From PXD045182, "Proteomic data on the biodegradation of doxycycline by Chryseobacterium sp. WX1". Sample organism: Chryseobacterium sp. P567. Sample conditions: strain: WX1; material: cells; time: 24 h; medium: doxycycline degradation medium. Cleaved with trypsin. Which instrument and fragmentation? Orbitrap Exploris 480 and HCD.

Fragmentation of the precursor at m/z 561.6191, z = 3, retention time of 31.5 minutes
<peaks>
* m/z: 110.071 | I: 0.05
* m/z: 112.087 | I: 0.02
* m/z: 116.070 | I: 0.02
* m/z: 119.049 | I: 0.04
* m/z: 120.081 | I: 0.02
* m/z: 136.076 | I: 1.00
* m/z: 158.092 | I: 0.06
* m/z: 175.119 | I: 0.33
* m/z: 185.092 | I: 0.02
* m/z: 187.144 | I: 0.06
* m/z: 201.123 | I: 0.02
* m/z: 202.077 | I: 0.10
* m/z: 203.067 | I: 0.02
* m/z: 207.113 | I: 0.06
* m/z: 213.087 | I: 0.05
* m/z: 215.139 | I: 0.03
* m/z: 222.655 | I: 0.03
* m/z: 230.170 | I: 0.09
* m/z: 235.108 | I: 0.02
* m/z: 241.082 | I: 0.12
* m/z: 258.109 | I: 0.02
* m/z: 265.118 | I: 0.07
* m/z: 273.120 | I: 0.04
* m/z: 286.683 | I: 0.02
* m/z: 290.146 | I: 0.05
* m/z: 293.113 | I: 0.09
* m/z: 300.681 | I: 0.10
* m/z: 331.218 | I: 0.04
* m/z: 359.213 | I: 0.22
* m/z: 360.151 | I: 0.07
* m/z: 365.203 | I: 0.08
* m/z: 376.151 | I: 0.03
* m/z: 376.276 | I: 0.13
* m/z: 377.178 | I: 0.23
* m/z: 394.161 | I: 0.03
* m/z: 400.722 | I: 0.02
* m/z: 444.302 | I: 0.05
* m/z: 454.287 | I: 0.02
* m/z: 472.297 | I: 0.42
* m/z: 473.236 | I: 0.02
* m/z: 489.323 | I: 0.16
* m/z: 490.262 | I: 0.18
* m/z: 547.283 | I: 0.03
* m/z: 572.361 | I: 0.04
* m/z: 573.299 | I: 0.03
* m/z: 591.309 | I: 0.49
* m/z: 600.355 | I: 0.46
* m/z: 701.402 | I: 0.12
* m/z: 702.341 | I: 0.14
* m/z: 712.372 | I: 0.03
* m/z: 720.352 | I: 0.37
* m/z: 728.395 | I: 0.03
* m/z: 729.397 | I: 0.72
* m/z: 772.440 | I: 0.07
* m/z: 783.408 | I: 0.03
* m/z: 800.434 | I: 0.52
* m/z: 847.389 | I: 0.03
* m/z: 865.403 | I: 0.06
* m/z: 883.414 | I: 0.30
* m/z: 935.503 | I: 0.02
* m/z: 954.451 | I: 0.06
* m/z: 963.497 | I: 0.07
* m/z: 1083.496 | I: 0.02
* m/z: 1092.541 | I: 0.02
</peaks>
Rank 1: (tmt)-EIQEAYETLSDR
Assignment confidence: 0.99
Also possible: none
Precursor mass error: -0.4 ppm
Intensity explained: 87%
Backbone bonds with an ion: 11 of 11
Precursor neutral mass: 1681.835 Da
Peak assignments: 175.119 (y1 +R), 290.146 (y2 +D), 377.178 (y3 +S), 490.262 (y4 +L), 591.309 (y5 +T), 720.352 (y6 +E), 883.414 (y7 +Y), 954.451 (y8 +A), 1083.496 (y9 +E), 359.213 (b1 +(tmt)-E), 472.297 (b2 +I), 600.355 (b3 +Q), 729.397 (b4 +E), 800.434 (b5 +A), 963.497 (b6 +Y), 1092.541 (b7 +E), 158.092 (y1-NH3), 273.120 (y2-NH3), 360.151 (y3-NH3), 473.236 (y4-NH3), 573.299 (y5-H2O), 702.341 (y6-H2O), 865.403 (y7-H2O), 454.287 (b2-H2O), 712.372 (b4-NH3), 783.408 (b5-NH3), 331.218 (a1), 444.302 (a2), 572.361 (a3), 701.402 (a4), 772.440 (a5), 935.503 (a6), 187.144 (internal TL-CO), 201.123 (internal LS), 203.067 (internal SD), 207.113 (internal AY-CO), 215.139 (internal TL), 235.108 (internal AY), 258.109 (internal QE), 265.118 (internal YE-CO), 293.113 (internal YE), 376.151 (internal YET-H2O), 394.161 (internal YET), 112.087 (immonium R-NH3), 136.076 (immonium Y), 230.170 (intact tag)